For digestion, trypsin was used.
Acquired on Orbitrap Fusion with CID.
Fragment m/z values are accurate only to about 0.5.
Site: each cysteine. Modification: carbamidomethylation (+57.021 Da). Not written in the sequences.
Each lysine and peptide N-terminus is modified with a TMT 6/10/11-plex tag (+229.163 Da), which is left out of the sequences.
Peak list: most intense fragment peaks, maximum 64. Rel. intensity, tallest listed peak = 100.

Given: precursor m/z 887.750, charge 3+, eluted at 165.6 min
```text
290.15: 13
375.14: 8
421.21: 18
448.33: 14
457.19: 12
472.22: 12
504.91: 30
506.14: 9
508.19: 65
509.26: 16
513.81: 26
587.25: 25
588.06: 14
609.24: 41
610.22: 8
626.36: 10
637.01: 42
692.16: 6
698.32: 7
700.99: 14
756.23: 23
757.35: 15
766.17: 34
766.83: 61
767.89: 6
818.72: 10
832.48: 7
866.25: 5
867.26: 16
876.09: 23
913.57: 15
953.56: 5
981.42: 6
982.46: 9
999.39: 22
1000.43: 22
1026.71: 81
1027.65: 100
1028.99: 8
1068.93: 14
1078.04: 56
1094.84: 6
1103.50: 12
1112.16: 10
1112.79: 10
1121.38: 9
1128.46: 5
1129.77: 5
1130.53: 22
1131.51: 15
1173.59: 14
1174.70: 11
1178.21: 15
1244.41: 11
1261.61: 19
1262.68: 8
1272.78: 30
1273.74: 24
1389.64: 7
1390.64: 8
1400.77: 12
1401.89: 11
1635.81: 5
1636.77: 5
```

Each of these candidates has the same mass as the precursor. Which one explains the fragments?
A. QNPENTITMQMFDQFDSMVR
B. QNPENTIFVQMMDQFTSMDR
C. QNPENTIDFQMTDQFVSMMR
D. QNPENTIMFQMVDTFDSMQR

The peptide is QNPENTIFVQMMDQFTSMDR (B). Totals of matched b and y ions: 8 for A, 19 for B, 7 for C and 8 for D.

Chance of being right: 99%
Matched peaks: y2 at 290.15 | y3 at 421.21 | b2 at 472.22 | y4 at 508.19 | y4 isotope at 509.26 | b7^2 at 513.81 | y5 at 609.24 | y5 isotope at 610.22 | b9^2 at 637.01 | b10-H2O^2 at 692.16 | b4 at 698.32 | b10^2 at 700.99 | y6 at 756.23 | b11^2 at 766.83 | y13^2 at 818.72 | b6 at 913.57 | b14^2 at 953.56 | y8-H2O at 981.42 | y16^2 or y8-NH3 at 982.46 | y8 at 999.39 | b7 at 1026.71 | b17-H2O^2 at 1112.16 | b17^2 at 1121.38 | y9 at 1130.53 | y9 isotope at 1131.51 | b8 at 1173.59 | b8 isotope at 1174.70 | b19^2 at 1244.41 | y10 at 1261.61 | y10 isotope at 1262.68 | b9 at 1272.78 | b9 isotope at 1273.74 | y11 at 1389.64 | b10 at 1400.77 | b10 isotope at 1401.89 | y13 at 1635.81 | y13 isotope at 1636.77